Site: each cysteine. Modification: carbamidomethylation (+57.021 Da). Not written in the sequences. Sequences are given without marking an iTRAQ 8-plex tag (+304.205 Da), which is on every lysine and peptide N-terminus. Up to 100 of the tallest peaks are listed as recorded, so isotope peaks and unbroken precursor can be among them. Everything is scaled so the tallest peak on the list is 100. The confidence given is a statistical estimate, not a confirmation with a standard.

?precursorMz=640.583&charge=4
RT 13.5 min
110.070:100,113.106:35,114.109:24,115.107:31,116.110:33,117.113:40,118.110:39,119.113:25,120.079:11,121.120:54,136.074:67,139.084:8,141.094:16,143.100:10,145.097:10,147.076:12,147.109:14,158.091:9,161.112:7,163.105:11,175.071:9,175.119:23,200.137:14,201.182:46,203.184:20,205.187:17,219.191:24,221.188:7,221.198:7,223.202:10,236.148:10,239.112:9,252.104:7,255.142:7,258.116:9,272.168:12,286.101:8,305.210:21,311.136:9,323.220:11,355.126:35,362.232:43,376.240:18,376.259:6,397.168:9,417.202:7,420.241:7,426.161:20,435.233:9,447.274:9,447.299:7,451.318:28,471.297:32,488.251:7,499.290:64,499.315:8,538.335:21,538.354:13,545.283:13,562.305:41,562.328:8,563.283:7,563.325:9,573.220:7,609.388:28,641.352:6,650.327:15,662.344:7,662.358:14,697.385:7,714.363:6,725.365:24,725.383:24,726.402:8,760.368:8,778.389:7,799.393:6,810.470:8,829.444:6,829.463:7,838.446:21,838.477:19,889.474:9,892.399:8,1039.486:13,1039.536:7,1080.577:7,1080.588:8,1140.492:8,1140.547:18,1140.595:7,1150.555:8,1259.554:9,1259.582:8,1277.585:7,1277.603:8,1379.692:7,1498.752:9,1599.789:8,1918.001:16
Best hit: GHYLNATAGTCEEMIKR, 0.99
Modified residues: only the fixed ones | Elemental formula: C95[13C]14H179N31[15N]2O33S2 | Calculated monoisotopic mass: 2558.3195 Da | Explained intensity: 42% | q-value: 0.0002 | Precursor neutral mass: 2558.303 Da
Identified fragments:
110.07  Imm-H
136.07  Imm-Y
499.29  b2
121.12  reporter
362.23  b1
117.11  reporter
118.11  reporter
113.11  reporter
116.11  reporter
471.30  a2
115.11  reporter
119.11  reporter
114.11  reporter
175.12  y1
305.21  tag ion
662.36  b3
158.09  y1-NH3
1498.75  y10
889.47  b5
1599.79  y11
714.36  y9++

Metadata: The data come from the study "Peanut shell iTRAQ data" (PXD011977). The biological source of the sample is Arachis hypogaea. Digestion protease: trypsin. The measurements were made on TripleTOF 5600.